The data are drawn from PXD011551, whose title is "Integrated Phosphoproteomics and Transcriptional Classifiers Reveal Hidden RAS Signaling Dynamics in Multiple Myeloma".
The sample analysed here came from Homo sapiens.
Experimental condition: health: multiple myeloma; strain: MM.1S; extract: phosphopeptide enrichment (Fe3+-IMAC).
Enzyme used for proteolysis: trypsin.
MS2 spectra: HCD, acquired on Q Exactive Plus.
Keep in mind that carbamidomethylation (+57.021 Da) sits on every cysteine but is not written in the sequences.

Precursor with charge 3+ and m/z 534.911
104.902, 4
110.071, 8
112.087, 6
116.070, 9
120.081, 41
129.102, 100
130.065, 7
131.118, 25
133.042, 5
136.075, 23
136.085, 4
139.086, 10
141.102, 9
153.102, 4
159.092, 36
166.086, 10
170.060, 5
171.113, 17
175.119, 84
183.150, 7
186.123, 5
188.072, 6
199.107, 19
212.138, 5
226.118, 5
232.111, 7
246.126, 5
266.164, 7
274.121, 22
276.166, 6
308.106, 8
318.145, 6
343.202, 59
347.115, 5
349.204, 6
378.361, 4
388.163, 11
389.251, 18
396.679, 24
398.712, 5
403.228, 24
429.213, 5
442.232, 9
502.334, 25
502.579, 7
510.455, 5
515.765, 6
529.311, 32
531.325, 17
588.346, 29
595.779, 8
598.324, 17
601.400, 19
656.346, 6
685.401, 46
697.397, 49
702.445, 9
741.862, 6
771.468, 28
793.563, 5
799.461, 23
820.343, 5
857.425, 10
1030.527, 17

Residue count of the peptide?
Residue count: 12.

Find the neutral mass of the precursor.
1601.711 Da [(m/z − 1.00728) × 3].

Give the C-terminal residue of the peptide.
R, arginine.

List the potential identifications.
KWCFS(+79.97)EPGKLDR
Confidence: 99%

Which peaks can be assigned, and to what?
175.119 is y(1), 343.202 is y(6)^2, 685.401 is y(6), 120.081 is F immonium, 159.092 is W immonium, 588.346 is y(5), 403.228 is y(3), 531.325 is y(4), 1030.527 is y(9)-H3PO4, 442.232 is y(8)-H3PO4^2, 595.779 is y(10)-H3PO4^2, 266.164 is y(4)^2, 515.765 is y(9)-H3PO4^2, 112.087 is R-NH3 immonium, 820.343 is b(6)-H3PO4, 398.712 is y(7)-H2O^2, 133.042 is C(cam) immonium

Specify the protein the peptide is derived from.
Protein Shroom1 (SHROOM1, Q2M3G4), residues 220 to 231.

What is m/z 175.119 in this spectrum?
m/z: 175.119 | Ion: y(1) | Description: the last residue (R), charge 1+

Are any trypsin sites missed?
Yes, 2: after K1 and K9.